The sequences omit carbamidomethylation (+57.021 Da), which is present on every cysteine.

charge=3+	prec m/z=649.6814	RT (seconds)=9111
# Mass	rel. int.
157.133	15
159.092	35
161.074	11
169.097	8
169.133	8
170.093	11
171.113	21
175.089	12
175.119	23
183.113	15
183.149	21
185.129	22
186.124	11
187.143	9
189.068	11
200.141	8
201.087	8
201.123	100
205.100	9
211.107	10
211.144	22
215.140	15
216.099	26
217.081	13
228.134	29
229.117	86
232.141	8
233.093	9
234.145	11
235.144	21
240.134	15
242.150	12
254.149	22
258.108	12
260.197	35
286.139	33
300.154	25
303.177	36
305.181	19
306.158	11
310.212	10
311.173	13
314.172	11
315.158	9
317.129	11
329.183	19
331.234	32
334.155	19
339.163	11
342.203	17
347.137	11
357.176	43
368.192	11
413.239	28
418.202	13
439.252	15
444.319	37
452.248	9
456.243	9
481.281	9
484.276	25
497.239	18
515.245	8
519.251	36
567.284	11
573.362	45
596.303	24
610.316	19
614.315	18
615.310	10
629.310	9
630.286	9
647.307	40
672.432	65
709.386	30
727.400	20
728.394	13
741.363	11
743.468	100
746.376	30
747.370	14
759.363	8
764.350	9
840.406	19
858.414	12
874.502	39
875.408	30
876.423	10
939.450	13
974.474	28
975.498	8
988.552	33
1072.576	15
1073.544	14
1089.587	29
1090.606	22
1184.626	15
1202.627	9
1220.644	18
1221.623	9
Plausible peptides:
- VEGAVGTLMTNMAVELALK [0.99]
Formula: C84H147N21O27S2 | Calculated mass: 1946.0217 Da | Error: +0.4 ppm | Matched intensity: 55% | Bond coverage: 15 of 18 | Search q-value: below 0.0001 | Precursor neutral mass: 1946.022 Da | Stretches of unproven order: V1-E2, G6-T7, L18-K19
Fragment ions:
- int LA-CO, 157.13
- int AV, 171.11
- int LA, 185.13
- int TL-CO, 187.14
- a2, 201.12
- b2-H2O, 211.11
- int TL, 215.14
- int TN, 216.10
- int GAV, 228.13
- b2, 229.12
- int EGA, 258.11
- y2, 260.20
- b3, 286.14
- int AVE, 300.15
- int ELA, 314.17
- int NMA, 317.13
- a4, 329.18
- y3, 331.23
- b4-H2O, 339.16
- int VEL, 342.20
- int MTN, 347.14
- b4, 357.18
- int AVEL, 413.24
- y4, 444.32
- b5, 456.24
- y5, 573.36
- b7-H2O, 596.30
- b7, 614.32
- y6, 672.43
- b8-H2O, 709.39
- b8, 727.40
- y7, 743.47
- y8, 874.50
- y9, 988.55
- y10-NH3, 1072.58
- b11, 1073.54
- y10, 1089.59
- y11-H2O, 1202.63
- y11, 1220.64

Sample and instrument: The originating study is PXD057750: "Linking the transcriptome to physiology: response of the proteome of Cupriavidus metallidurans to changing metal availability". Source species: Cupriavidus metallidurans CH34. Proteins were digested with trypsin. Fragmentation was carried out by HCD, with Orbitrap Exploris 480 as the instrument.